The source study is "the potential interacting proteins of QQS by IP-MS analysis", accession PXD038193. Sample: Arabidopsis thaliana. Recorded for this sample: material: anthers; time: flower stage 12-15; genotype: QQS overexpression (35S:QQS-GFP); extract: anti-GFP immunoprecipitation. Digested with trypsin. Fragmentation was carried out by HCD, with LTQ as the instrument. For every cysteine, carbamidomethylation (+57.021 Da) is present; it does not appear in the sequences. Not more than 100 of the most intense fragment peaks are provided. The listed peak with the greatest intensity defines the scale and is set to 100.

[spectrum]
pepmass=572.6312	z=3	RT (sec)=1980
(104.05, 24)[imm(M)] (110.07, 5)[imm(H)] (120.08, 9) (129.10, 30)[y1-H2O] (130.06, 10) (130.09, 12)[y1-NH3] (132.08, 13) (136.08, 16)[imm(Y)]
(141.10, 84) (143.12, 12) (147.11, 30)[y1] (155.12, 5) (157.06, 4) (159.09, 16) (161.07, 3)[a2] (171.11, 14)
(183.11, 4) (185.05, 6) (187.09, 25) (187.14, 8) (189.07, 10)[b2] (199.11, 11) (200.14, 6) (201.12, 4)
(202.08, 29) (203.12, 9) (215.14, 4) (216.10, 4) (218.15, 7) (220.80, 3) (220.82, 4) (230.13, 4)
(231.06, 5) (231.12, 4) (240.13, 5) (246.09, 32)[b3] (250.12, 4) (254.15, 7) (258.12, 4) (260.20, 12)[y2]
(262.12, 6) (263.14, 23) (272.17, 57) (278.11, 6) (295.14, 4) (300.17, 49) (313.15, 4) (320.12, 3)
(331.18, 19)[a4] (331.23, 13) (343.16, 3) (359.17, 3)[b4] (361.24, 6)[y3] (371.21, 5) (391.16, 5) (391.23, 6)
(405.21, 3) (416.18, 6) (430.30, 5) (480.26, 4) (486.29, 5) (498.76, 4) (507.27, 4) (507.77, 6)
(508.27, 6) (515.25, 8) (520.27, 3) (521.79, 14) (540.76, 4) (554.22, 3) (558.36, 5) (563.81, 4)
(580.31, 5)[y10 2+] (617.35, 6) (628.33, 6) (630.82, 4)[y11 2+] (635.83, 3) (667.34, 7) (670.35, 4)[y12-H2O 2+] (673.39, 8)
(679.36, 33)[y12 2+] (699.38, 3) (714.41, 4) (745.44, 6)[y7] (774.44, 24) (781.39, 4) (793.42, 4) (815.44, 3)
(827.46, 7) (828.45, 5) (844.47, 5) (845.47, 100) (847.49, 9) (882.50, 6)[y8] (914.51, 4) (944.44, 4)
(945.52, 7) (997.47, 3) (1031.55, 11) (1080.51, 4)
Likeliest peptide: MGGIPTNYHGEVVTIK
Probability: 0.99
Other contenders: none
Monoisotopic mass: 1714.8712 Da | Explained intensity: 24% | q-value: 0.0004 | Protein's organism: Arabidopsis thaliana | Neutral mass: 1714.872 Da | Residues the ladder does not order: M1-G2, N7-Y8, G10-V13